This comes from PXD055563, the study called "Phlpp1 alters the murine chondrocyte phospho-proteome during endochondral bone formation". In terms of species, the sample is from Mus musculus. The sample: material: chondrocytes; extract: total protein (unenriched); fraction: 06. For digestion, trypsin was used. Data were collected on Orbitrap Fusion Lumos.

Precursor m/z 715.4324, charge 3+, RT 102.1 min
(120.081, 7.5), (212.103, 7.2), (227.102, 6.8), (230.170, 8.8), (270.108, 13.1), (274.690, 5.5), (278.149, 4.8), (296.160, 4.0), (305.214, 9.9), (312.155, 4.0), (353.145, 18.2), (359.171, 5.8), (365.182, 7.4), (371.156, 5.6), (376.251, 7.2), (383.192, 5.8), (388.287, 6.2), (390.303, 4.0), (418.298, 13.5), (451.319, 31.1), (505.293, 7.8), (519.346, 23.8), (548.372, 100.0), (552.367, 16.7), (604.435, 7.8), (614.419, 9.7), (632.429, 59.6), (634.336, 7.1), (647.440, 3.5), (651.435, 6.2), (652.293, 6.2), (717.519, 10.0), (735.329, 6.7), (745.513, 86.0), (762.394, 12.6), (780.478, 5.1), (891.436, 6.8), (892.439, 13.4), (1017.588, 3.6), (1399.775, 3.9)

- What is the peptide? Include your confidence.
  [TMTpro]-LTLLPPTSPGDTVPK[TMTpro] - 99%

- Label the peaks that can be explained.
  - int(PGD), 270.108
- y2++, 274.690
- int(PPT-H2O), 278.149
- int(PPT), 296.160
- whole tag, 305.214
- int(PGDT), 371.156
- int(PPTS), 383.192
- a1+, 390.303
- b1+, 418.298
- y1+, 451.319
- b2+, 519.346
- y2+, 548.372
- a3+, 604.435
- b3-H2O+, 614.419
- b3+, 632.429
- y3+, 647.440
- a4+, 717.519
- b4+, 745.513
- y7+, 1017.588
- y11+, 1399.775
Probable co-eluting peptide: [TMTpro]-AEEQEPELTSTPNFVVEVTK[TMTpro], charge 4, m/z 714.63; its peaks: b2+ 505.293, y2+ 552.367, b3+ 634.336, y3+ 651.435, b4+ 762.394, y4+ 780.478, b5+ 891.436